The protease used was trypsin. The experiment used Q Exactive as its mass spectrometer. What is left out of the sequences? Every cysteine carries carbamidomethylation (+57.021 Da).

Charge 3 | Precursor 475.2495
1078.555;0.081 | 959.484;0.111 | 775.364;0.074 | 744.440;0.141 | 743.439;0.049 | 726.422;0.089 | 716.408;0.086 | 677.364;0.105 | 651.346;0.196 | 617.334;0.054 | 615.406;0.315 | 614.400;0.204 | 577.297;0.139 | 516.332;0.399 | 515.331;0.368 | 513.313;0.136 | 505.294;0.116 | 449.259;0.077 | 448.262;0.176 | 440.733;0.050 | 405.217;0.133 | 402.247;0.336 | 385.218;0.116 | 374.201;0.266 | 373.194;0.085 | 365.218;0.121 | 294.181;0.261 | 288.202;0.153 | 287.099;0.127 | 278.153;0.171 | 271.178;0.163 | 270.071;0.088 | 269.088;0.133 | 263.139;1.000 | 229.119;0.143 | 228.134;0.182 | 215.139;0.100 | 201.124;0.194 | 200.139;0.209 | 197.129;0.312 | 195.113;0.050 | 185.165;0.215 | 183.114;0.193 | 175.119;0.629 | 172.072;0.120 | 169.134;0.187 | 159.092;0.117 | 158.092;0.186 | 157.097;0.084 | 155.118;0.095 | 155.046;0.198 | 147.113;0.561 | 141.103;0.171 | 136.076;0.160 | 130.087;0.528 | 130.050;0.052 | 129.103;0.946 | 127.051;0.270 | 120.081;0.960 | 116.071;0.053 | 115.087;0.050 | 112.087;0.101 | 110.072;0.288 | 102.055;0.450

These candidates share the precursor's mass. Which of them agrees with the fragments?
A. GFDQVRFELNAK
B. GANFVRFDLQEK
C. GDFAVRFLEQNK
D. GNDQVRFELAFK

D, sequence GNDQVRFELAFK. The number of matched b and y ions is 1 for A, 1 for B, 2 for C and 7 for D.

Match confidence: 0.99
Peaks accounted for:
- 102.055: imm E
- 112.087: imm R-NH3
- 120.081: imm F
- 129.103: y1-H2O+
- 130.087: y1-NH3+
- 147.113: y1+
- 155.046: b2-NH3+
- 172.072: b2+
- 183.114: y3++
- 269.088: b3-H2O+
- 270.071: b3-NH3+
- 287.099: b3+
- 294.181: y2+
- 365.218: y3+
- 505.294: y8++